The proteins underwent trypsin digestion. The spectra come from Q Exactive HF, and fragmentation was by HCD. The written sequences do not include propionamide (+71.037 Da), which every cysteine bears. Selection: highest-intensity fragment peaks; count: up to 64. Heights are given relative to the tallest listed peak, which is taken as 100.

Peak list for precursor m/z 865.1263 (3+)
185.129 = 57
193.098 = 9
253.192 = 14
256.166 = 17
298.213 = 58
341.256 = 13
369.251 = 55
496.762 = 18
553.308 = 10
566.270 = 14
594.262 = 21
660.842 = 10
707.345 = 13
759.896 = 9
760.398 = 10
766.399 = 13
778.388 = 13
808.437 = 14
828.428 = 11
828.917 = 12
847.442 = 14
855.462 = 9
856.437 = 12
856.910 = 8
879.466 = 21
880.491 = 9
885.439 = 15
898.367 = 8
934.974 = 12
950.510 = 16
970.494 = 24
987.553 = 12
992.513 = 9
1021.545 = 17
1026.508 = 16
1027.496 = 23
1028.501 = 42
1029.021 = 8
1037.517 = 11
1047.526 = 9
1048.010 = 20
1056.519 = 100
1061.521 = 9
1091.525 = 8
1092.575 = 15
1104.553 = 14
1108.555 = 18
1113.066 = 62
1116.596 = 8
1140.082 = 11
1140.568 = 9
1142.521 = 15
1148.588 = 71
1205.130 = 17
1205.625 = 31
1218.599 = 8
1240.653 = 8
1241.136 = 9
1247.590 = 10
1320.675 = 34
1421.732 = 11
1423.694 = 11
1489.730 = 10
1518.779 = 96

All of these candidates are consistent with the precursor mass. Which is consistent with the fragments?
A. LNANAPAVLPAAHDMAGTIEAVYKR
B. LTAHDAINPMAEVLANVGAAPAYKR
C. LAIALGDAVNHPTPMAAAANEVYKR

Answer: C (LAIALGDAVNHPTPMAAAANEVYKR). b and y ion matches: 1 for A, 3 for B and 22 for C.

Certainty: very high
Fragment matches: 185.129: b2, 256.166: int(AIA), 298.213: b3, 341.256: a4, 369.251: b4, 660.842: y12++, 759.896: y14++, 760.398: y14++ isotope, 778.388: b16-NH3++, 808.437: y6, 828.428: y15++, 879.466: y7, 885.439: y16++, 934.974: y17++, 950.510: y8, 970.494: y18++, 1021.545: y9, 1047.526: y20-H2O++, 1048.010: y20-NH3++, 1056.519: y20++, 1092.575: y10, 1104.553: y21-NH3++, 1113.066: y21++, 1140.082: y22-NH3++, 1148.588: y22++, 1205.130: y23++, 1205.625: y11-H2O, 1240.653: y24++, 1320.675: y12, 1421.732: y13, 1518.779: y14